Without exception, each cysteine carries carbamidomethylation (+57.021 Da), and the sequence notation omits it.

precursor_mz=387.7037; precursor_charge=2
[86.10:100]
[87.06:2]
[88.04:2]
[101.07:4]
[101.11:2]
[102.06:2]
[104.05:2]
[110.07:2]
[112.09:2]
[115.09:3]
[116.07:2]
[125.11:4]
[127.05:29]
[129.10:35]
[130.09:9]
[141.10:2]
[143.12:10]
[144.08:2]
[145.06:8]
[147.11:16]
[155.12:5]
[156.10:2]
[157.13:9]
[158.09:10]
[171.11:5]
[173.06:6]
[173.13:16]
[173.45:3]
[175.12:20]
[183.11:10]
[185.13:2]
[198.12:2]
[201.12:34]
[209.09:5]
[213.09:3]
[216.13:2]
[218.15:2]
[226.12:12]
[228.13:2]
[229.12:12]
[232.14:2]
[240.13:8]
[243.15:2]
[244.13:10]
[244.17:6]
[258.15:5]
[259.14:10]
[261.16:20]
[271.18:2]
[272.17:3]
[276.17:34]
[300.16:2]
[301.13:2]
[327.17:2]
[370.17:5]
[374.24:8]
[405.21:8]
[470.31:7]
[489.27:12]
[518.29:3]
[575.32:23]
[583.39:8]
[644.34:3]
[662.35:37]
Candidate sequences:
  GDIDLNK (0.95)
Modified residues: none
Molecular formula: C32H55N9O13
Mass error: +1.2 ppm
Share of listed intensity explained: 38%
Bond coverage: 5 of 6
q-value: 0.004
Species: Fusobacterium nucleatum
Observed mass: 773.393 Da
Order not fixed by the main ion series: G1-D2
Annotation: y1 147.11 | y2 261.16 | y3 374.24 | y4 489.27 | b2 173.06 | y1-H2O 129.10 | y1-NH3 130.09 | y2-H2O 243.15 | y2-NH3 244.13 | a2 145.06 | a3 258.15 | immonium L/I 86.10 | immonium N 87.06 | immonium D 88.04 | immonium K 101.11

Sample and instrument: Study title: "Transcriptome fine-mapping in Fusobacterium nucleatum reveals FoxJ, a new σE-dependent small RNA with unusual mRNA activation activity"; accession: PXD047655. This one is from Fusobacterium nucleatum subsp. nucleatum ATCC 23726. Sample conditions: strain: ATCC 23726; material: cells; genome: NZ_CP028109.1. Proteolysis: trypsin. The instrument in this experiment was Orbitrap Fusion; ions were fragmented by HCD.